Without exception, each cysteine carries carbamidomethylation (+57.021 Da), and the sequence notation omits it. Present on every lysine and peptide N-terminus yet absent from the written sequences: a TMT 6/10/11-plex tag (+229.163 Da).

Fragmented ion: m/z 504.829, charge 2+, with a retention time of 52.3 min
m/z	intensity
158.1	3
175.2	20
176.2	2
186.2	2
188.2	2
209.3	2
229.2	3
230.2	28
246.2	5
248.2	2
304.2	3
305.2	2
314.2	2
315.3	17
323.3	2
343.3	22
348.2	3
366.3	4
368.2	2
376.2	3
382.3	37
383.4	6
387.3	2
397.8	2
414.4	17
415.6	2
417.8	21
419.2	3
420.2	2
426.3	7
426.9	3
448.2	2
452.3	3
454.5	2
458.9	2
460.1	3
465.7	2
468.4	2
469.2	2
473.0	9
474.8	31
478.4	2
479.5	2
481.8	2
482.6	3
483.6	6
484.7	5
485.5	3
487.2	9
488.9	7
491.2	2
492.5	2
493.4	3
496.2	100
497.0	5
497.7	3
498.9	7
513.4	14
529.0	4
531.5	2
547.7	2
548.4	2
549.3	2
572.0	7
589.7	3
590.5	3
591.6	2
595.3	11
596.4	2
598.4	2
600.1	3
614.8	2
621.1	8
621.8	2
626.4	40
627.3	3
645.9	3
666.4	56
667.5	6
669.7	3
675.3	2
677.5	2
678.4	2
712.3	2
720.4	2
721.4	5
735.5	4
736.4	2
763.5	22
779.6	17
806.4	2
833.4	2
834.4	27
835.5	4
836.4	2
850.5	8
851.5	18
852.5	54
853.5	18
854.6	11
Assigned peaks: y1 = 175.2; y2 = 246.2; y5 = 595.3; y6 = 666.4; b1 = 343.3; b2 = 414.4; b3 = 513.4; b4 = 626.4; b5 = 763.5; b5++ = 382.3; b6 = 834.4; b6++ = 417.8; y1-NH3 = 158.1; y2-NH3 = 229.2; a1 = 315.3; y5 M+1 = 596.4; b4 M+1 = 627.3; y6 M+1 = 667.5; b6 M+1 = 835.5
Ranking:
  IAVIHAR, 0.99
PTMs: only the fixed ones | Calculated mass: 1007.6443 Da | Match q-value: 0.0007 | Protein: Mitochondrial import receptor subunit TOM34 (PAPYR_3291, A0ABQ8UN85) | Location: 258-264 | Species: Paratrimastix pyriformis | Precursor neutral mass: 1007.643 Da | Order not shown by the fragments: none

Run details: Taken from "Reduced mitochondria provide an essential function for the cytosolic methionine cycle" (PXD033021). Sample organism: Paratrimastix pyriformis. Recorded for this sample: material: cells; tmt channels: differential centrifugation subcellular fractions (LOPIT). The sample was digested using trypsin. Acquisition: CID on Orbitrap Fusion. Fragment masses are of low resolution, good to about 0.5 m/z.